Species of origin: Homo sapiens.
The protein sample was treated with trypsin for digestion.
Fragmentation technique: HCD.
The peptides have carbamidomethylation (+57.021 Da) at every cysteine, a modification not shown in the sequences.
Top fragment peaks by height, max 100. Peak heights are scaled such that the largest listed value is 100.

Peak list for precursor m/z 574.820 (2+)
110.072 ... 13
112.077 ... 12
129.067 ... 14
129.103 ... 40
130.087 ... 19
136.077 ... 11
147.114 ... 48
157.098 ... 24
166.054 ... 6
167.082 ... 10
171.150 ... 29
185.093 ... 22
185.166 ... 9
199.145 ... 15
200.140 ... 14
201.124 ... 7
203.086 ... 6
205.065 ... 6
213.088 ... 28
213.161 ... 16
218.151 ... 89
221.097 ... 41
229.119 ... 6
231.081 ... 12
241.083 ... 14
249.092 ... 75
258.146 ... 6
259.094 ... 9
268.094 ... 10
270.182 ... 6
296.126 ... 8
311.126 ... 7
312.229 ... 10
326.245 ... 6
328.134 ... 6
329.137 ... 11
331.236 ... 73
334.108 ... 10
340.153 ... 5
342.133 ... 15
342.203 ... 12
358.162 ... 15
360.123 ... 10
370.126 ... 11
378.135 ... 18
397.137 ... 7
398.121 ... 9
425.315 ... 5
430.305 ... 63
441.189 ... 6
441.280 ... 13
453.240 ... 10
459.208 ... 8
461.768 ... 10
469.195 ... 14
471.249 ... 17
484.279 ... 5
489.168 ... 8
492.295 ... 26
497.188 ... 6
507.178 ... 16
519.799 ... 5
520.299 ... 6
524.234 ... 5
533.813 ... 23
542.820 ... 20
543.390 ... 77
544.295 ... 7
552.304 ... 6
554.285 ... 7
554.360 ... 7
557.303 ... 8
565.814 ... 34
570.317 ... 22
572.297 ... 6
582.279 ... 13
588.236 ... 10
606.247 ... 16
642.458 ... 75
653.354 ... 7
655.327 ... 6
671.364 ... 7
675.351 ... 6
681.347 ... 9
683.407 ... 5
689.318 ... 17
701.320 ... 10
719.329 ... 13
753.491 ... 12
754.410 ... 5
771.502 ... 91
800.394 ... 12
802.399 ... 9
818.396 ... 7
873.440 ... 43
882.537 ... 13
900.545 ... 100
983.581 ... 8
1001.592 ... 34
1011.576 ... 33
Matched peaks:
129.103: y1-H2O
130.087: y1-NH3
147.114: y1
185.093: b2-CH4SO
185.166: int. VI-CO
200.140: y2-H2O
201.124: y2-NH3
213.161: int. VI
218.151: y2
221.097: a2
229.119: int. EV
231.081: b2-H2O
241.083: int. EE-H2O
249.092: b2
259.094: int. EE
312.229: int. VIV
326.245: int. IVI
331.236: y3
340.153: int. EEV-H2O
342.203: int. EVI
358.162: int. EEV
360.123: b3-H2O
378.135: b3
425.315: int. VIVI
430.305: y4
459.208: int. TEEV
471.249: int. EEVI
489.168: b4-H2O
492.295: y9-H2O 2+
507.178: b4
542.820: prec-CH4SO 2+
543.390: y5
565.814: prec-H2O 2+
588.236: b5-H2O
606.247: b5
642.458: y6
701.320: b6-H2O
719.329: b6
753.491: y7-H2O
771.502: y7
800.394: b7-H2O
818.396: b7
882.537: y8-H2O
900.545: y8
983.581: y9-H2O
1001.592: y9
Proposed peptides:
1) M(ox)TEEVIVIAK (high)
Modified residues: oxidation on M1 | Chemical formula: C50H89N11O17S | Theoretical neutral mass: 1147.6159 Da | Bond coverage: 9 of 9 | From protein: Cytoplasmic protein NCK2 (NCK2, O43639) | Residues: 1-10 | Precursor neutral mass: 1147.625 Da | Residues whose order the peaks leave open: none